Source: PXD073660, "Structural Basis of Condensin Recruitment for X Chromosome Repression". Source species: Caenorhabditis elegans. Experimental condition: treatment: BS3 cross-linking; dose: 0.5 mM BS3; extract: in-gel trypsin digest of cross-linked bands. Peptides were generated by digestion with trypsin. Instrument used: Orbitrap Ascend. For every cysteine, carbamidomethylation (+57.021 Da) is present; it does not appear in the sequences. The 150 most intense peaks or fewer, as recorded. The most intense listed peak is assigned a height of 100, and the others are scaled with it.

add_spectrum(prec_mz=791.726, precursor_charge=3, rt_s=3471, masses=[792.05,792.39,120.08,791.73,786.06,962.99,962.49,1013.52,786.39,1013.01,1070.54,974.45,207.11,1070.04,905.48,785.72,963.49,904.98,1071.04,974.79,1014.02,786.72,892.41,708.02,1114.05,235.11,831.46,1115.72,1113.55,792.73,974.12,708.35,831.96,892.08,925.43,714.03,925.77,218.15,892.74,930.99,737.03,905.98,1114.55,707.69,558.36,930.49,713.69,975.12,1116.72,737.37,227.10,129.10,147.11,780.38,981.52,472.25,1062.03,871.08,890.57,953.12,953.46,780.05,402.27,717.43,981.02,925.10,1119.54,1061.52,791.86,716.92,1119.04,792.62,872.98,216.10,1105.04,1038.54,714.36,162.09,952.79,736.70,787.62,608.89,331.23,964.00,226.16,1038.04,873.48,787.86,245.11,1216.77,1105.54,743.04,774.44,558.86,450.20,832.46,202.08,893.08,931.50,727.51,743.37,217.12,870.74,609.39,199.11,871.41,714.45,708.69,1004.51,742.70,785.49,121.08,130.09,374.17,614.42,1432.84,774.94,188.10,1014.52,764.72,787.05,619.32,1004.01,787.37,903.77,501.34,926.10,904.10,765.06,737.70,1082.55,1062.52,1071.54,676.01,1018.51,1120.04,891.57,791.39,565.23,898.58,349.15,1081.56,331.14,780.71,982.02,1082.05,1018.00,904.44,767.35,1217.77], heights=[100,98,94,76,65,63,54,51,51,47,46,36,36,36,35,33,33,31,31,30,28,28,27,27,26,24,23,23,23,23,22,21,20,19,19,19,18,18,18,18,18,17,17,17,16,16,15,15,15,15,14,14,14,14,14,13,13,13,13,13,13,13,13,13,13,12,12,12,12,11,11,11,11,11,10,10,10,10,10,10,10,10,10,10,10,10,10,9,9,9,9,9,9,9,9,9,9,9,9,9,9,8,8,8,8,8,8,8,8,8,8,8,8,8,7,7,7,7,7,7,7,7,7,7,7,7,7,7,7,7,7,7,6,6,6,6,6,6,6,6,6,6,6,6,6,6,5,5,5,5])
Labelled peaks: 120.08 immonium F | 121.08 immonium F isotope | 129.10 y1-H2O | 130.09 y1-NH3 | 147.11 y1 | 188.10 int. NT-CO | 199.11 int. TP | 202.08 int. SN | 207.11 a2 | 216.10 int. NT | 218.15 y2 | 226.16 int. PK | 235.11 b2 | 331.14 b3-H2O | 331.23 y3 | 349.15 b3 | 402.27 y4 | 450.20 b4 | 501.34 y5 | 558.36 y10(2+) | 558.86 y10(2+) isotope | 565.23 b5 | 608.89 y11(2+) | 609.39 y11(2+) isotope | 614.42 y6 | 713.69 y19(3+) | 714.03 y19(3+) isotope | 714.36 y19(3+) 2nd isotope | 714.45 int. PKYLLV | 716.92 y13(2+) | 717.43 y13(2+) isotope | 727.51 y7 | 742.70 y20(3+) | 743.04 y20(3+) isotope | 743.37 y20(3+) 2nd isotope | 774.44 y14(2+) | 785.72 p-H2O(3+) | 786.06 p-NH3(3+) | 786.39 p-NH3(3+) isotope | 786.72 p-NH3(3+) 2nd isotope | 787.05 p-NH3(3+) 3rd isotope | 791.73 p(3+) | 792.05 p(3+) isotope | 792.39 p(3+) 2nd isotope | 792.73 p(3+) 3rd isotope | 831.46 y15(2+) | 831.96 y15(2+) isotope | 832.46 y15(2+) 2nd isotope | 872.98 y16-CH4SO(2+) | 873.48 y16-CH4SO(2+) isotope | 890.57 y8 | 891.57 y8 isotope | 904.98 y16(2+) | 905.48 y16(2+) isotope | 905.98 y16(2+) 2nd isotope | 930.49 y17-CH4SO(2+) | 930.99 y17-CH4SO(2+) isotope | 931.50 y17-CH4SO(2+) 2nd isotope | 962.49 y17(2+) | 962.99 y17(2+) isotope | 963.49 y17(2+) 2nd isotope | 964.00 y17(2+) 3rd isotope | 981.02 y18-CH4SO(2+) | 981.52 y18-CH4SO(2+) isotope | 982.02 y18-CH4SO(2+) 2nd isotope | 1004.01 y18-H2O(2+) | 1004.51 y18-H2O(2+) isotope | 1013.01 y18(2+) | 1013.52 y18(2+) isotope | 1014.02 y18(2+) 2nd isotope | 1014.52 y18(2+) 3rd isotope | 1038.04 y19-CH4SO(2+) | 1038.54 y19-CH4SO(2+) isotope | 1061.52 y19-NH3(2+) | 1062.03 y19-NH3(2+) isotope | 1062.52 y19-NH3(2+) 2nd isotope | 1070.04 y19(2+) | 1070.54 y19(2+) isotope | 1071.04 y19(2+) 2nd isotope | 1071.54 y19(2+) 3rd isotope | 1081.56 y20-CH4SO(2+) | 1082.05 y20-CH4SO(2+) isotope | 1082.55 y20-CH4SO(2+) 2nd isotope | 1113.55 y20(2+) | 1114.05 y20(2+) isotope | 1114.55 y20(2+) 2nd isotope | 1115.72 y10 | 1116.72 y10 isotope | 1216.77 y11 | 1217.77 y11 isotope | 1432.84 y13
Shortlist:
1. FSNTDM[Oxidation]NDSETPKYLLVALAK (0.99)
Modified residues: oxidation on M6 | Formula: C104H165N25O36S | Theoretical neutral mass: 2372.1570 Da | Share of listed intensity explained: 72% | From protein: Condensin complex subunit 1 (dpy-28, Q9U2M1) | Residues: 1324-1344 | Taxon: Caenorhabditis elegans | Neutral mass: 2372.156 Da | Order not shown by the fragments: S9-E10, P12-K13